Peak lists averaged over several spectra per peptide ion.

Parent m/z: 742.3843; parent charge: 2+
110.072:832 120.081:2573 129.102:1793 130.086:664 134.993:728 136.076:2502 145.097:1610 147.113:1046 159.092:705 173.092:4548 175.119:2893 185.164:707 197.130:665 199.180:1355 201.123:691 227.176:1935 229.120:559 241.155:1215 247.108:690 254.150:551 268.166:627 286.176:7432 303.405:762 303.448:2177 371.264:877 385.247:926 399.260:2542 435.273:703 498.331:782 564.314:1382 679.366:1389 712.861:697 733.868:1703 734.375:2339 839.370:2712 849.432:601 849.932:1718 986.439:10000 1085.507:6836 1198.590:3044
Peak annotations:
- immonium F, 120.081
- a2, 145.097
- b2, 173.092
- y1, 175.119
- int. LL-CO, 199.180
- int. LL, 227.176
- b3-H2O, 268.166
- b3, 286.176
- a4, 371.264
- b4, 399.260
- y3, 435.273
- b5, 498.331
- y4, 564.314
- precursor-NH3(2+), 733.868
- precursor-NH3(2+) 13C, 734.375
- y6, 839.370
- y7, 986.439
- y8, 1085.507
- y9, 1198.590
Candidate sequences:
  TALLVFC(cam)DEFIR: high
Monoisotopic mass: 1482.7541 Da
Bonds covered: 8 of 11
Order not shown by the fragments: T1-A2, C7-D8, F10-I11

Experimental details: The sample under study is from Escherichia coli. Ions fragmented via HCD.